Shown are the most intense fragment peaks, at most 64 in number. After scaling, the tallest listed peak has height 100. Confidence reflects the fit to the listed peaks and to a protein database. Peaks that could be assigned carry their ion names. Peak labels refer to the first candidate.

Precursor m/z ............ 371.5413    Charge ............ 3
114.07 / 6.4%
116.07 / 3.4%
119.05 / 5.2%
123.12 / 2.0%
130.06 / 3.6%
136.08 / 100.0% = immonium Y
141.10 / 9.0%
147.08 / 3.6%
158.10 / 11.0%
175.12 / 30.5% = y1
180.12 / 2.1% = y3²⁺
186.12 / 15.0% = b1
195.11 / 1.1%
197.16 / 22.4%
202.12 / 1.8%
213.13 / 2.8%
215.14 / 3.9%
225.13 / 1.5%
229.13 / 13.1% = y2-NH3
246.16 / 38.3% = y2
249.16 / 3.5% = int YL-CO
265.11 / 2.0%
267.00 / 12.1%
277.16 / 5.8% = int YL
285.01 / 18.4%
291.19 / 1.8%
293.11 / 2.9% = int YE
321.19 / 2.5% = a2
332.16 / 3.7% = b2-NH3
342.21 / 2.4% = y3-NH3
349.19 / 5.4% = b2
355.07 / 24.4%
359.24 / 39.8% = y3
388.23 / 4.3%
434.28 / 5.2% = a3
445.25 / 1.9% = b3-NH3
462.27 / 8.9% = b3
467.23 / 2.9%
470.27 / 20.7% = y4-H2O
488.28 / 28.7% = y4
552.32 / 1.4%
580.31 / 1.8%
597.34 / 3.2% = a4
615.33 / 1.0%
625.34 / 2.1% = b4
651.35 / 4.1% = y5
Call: [Carbamidomethyl]-KYLYEIAR
Probability correct: 0.45
Close rivals: K[Carbamidomethyl]YLYEIAR, probability 0.40
Measured neutral mass: 1111.602 Da

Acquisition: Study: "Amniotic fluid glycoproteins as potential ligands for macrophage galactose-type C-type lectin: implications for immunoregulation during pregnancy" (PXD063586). Species of origin: Homo sapiens. Sample conditions: material: amniotic fluid. The enzyme used for digestion was trypsin. Instrument for these spectra: Orbitrap Exploris 480.